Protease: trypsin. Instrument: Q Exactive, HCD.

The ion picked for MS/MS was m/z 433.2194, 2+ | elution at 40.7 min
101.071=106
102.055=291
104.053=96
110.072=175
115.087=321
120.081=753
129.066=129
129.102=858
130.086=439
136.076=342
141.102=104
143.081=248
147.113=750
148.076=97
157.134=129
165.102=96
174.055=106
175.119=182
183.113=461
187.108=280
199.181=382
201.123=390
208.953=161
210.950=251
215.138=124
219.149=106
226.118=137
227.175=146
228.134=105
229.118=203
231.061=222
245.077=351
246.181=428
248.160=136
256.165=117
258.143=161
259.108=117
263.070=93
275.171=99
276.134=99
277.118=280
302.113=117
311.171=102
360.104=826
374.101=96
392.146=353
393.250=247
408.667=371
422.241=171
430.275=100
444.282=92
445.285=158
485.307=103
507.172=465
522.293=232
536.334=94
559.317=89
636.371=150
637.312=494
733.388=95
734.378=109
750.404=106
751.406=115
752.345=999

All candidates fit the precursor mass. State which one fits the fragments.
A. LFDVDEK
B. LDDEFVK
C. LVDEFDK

Answer: B

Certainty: confident, 99%
Interpreted peaks: 147.113 is y1, 246.181 is y2, 393.250 is y3, 522.293 is y4, 752.345 is y6, 229.118 is b2, 129.102 is y1-H2O, 130.086 is y1-NH3, 201.123 is a2, 360.104 is DDE internal, 392.146 is DEF internal, 507.172 is DDEF internal, 102.055 is E immonium, 120.081 is F immonium